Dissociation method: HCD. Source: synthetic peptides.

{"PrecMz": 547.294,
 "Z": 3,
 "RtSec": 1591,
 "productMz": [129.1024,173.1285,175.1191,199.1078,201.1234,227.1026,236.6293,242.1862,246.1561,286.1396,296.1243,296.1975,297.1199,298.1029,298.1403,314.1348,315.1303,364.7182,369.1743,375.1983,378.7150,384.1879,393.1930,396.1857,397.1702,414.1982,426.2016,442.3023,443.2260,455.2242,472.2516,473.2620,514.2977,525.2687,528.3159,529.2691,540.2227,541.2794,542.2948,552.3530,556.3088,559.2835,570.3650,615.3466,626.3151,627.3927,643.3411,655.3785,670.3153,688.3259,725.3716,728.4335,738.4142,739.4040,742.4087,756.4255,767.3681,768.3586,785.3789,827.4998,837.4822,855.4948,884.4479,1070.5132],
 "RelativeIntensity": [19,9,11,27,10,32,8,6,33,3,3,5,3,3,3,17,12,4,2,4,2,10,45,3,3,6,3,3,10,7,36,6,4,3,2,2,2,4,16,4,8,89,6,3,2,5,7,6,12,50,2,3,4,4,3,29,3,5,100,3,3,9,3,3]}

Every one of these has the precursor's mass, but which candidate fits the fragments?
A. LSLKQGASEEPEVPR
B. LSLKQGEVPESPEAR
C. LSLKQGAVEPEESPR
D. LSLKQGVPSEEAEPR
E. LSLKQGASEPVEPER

Option: B; peptide: LSLKQGEVPESPEAR.

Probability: 0.99
Ions assigned: {"y1": 175.1191, "y2": 246.1561, "y3": 375.1983, "y4": 472.2516, "y4++": 236.6293, "y5": 559.2835, "y6": 688.3259, "y7": 785.3789, "y7++": 393.1930, "y8": 884.4479, "y10": 1070.5132, "b2": 201.1234, "b4": 442.3023, "b5": 570.3650, "b7": 756.4255, "b7++": 378.7150, "b8": 855.4948, "y4-NH3": 455.2242, "y6-H2O": 670.3153, "y7-H2O": 767.3681, "y7-NH3": 768.3586, "y7-H2O++": 384.1879, "b3-H2O": 296.1975, "b5-H2O": 552.3530, "b7-H2O": 738.4142, "b7-NH3": 739.4040, "b8-H2O": 837.4822, "a2": 173.1285, "a7": 728.4335, "a8": 827.4998, "internal-PE-CO": 199.1078, "internal-PE": 227.1026, "internal-LK": 242.1862, "internal-GEV": 286.1396, "internal-PES-H2O": 296.1243, "internal-QGE-H2O": 297.1199, "internal-PEA": 298.1403, "internal-PES": 314.1348, "internal-QGE": 315.1303, "internal-QGEV": 414.1982, "internal-KQGE": 443.2260}